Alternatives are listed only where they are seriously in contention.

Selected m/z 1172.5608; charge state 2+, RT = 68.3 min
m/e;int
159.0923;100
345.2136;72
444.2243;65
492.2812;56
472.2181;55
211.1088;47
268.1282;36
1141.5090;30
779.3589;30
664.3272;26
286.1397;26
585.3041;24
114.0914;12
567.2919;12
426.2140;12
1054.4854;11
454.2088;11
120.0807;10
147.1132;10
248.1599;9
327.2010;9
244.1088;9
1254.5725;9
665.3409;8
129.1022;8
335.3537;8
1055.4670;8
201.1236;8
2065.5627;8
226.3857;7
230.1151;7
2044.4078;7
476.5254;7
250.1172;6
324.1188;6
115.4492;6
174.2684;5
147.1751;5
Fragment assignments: [(114.0914, "a1"), (120.0807, "F immonium"), (129.1022, "y1-H2O"), (147.1132, "y1"), (159.0923, "W immonium"), (201.1236, "a2"), (211.1088, "b2-H2O"), (230.1151, "QT internal"), (244.1088, "GW internal"), (248.1599, "y2"), (268.1282, "b3-H2O"), (286.1397, "b3"), (327.2010, "y3-H2O"), (345.2136, "y3"), (444.2243, "a4"), (454.2088, "b4-H2O"), (472.2181, "b4"), (492.2812, "y4"), (567.2919, "b5-H2O"), (585.3041, "b5"), (664.3272, "y6"), (779.3589, "y7"), (1054.4854, "y9"), (1141.5090, "y10")]
Best candidate: [Acetyl]-VSGWLQTEFLSFQDGDFPTK
Assignment confidence: 0.99
Modifications: acetylation on the N-terminus | Molecular formula: C109H154N24O34 | Calculated monoisotopic mass: 2343.1059 Da | Mass error: +0.5 ppm | Share of listed intensity explained: 87% | Source protein: Acrosin-binding protein (ACRBP, Q8NEB7) | Residues: 456-475 | Protein's organism: Homo sapiens | Observed mass: 2343.107 Da | Stretches of unproven order: V1-G3, Q6-L10, F12-Q13, G15-D16

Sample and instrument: The sample was taken from Homo sapiens. The sample was digested using trypsin. Method used for fragmentation: HCD.